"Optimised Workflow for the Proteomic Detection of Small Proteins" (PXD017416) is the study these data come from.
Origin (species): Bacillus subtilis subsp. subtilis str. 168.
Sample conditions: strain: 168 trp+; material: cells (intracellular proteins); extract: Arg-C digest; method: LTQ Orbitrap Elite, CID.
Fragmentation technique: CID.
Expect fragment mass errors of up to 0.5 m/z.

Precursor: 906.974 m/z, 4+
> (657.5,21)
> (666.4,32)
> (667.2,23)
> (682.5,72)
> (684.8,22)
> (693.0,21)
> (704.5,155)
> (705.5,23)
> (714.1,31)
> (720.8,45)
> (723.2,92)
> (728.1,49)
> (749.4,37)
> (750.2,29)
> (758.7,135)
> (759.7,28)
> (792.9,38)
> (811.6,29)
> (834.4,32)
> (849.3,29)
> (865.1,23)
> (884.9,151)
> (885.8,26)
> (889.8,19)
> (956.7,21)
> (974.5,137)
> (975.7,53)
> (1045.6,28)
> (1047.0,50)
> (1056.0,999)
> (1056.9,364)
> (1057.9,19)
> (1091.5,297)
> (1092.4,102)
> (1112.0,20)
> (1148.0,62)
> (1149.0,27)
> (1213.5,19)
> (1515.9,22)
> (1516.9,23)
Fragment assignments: y21^3 704.5 | b14^2 723.2 | b15^2 758.7 | y26^3 884.9 | b10 974.5 | b10 M+1 975.7 | y21^2 1056.0 | y22^2 1091.5 | y31-18^2 1516.9
Plausible peptides:
  YEGPKGGPGMPEMLAPTSQIVGMGLGPKVALITDGR (probable, 90%)
Modifications: none; Chemical formula: C159H262N42O48S3; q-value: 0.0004; From protein: Dihydroxy-acid dehydratase (ilvD, P51785); Protein positions: 436-471; Protein's organism: Bacillus subtilis; Measured neutral mass: 3623.867 Da; Residues whose order the peaks leave open: Y1-M10, P11-L14, P16-R36